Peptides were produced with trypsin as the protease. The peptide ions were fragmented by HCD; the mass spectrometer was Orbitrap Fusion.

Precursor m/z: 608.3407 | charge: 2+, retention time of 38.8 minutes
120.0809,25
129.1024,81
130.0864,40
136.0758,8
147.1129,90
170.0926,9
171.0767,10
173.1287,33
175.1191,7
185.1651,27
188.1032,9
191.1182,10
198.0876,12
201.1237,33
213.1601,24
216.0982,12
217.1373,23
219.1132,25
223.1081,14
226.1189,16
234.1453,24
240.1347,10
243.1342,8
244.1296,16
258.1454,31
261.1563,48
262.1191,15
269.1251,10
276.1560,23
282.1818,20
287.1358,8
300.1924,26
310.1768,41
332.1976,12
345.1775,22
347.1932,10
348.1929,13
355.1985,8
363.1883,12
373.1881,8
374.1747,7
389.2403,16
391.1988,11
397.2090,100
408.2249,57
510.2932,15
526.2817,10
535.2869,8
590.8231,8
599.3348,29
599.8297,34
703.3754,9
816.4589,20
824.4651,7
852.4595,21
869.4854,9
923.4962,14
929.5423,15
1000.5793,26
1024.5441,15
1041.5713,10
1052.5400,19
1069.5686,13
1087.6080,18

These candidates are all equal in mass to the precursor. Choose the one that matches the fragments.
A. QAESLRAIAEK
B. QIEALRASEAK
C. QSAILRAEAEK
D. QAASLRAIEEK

C, namely QSAILRAEAEK. b and y ions matched: 7 for A, 6 for B, 13 for C and 5 for D.

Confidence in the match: almost certain, 99%
Fragment matches: 147.11 y1, 129.10 y1-H2O, 130.09 y1-NH3, 599.83 prec-NH3^2, 258.15 y2-H2O, 599.33 prec-H2O^2, 1000.58 y9, 276.16 y2, 852.46 b8-NH3, 816.46 y7, 1052.54 b10-NH3, 1087.61 y10, 929.54 y8, 923.50 b9-NH3, 1069.57 b10, 198.09 b2-H2O, 216.10 b2, 347.19 y3, 526.28 b10-H2O^2, 269.13 b3-H2O, 1041.57 a10, 869.49 b8, 703.38 y6, 188.10 a2, 287.14 b3, 535.29 b10^2